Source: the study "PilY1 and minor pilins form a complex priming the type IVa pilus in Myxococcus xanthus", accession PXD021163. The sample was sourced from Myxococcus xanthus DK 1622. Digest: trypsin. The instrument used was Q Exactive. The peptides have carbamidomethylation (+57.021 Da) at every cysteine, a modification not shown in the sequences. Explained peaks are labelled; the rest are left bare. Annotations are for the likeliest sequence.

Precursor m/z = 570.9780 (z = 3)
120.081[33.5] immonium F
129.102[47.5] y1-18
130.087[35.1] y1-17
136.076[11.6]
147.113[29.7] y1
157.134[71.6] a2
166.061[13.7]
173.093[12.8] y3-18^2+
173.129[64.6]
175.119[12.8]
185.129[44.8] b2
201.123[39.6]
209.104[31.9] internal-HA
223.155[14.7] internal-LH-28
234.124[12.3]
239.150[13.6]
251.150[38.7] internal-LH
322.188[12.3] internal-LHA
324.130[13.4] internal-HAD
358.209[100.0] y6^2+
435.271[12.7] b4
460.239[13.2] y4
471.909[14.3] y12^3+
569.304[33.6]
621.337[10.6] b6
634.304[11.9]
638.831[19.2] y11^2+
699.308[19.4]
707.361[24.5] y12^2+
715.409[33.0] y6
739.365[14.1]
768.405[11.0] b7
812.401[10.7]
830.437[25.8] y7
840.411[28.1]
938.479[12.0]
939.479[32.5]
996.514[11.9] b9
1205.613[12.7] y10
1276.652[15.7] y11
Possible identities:
  AILHADFLDVRPTDK | almost certain
Modifications: none; Chemical formula: C77H123N21O23; Precursor mass error: +1.2 ppm; Bonds covered: 10 of 14; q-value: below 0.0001; Protein: Large ribosomal subunit protein bL25 (rplY, Q1D293); Taxon: Myxococcus xanthus; Precursor neutral mass: 1709.912 Da